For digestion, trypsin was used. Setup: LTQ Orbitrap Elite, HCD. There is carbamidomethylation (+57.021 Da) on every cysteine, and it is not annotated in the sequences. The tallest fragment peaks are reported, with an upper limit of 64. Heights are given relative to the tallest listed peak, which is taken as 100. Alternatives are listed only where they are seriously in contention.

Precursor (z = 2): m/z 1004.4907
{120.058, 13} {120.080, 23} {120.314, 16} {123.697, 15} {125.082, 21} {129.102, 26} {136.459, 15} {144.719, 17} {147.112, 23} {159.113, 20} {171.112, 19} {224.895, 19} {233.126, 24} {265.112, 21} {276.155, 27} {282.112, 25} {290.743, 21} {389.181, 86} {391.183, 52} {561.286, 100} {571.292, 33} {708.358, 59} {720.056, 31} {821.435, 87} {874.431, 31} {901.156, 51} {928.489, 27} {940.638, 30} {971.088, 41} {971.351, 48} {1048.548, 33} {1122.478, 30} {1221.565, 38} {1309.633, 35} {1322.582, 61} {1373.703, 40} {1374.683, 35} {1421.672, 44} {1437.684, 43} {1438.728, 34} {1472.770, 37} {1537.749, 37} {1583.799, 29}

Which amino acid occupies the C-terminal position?
It is lysine (K).

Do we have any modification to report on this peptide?
Yes. Modification(s): oxidation on M10.

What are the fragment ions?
{"147.11": "y_1 +K", "276.16": "y_2 +E", "391.18": "y_3 +D", "561.29": "y_5 +GL", "708.36": "y_6 +F", "821.44": "y_7 +L", "1048.55": "y_9 +NI", "1309.63": "y_11 +NM(ox)", "1437.68": "y_12 +Q", "571.29": "b_7", "129.10": "y_1-H2O", "1373.70": "y_12-CH4SO", "1472.77": "y_13-CH4SO", "120.08": "immonium F"}

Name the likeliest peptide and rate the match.
GASGQAVQNM(ox)NILFGLDEK
ID confidence: 99%

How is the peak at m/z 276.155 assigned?
mz=276.155; ion=y_2; description=the last 2 residues (EK), charge 1+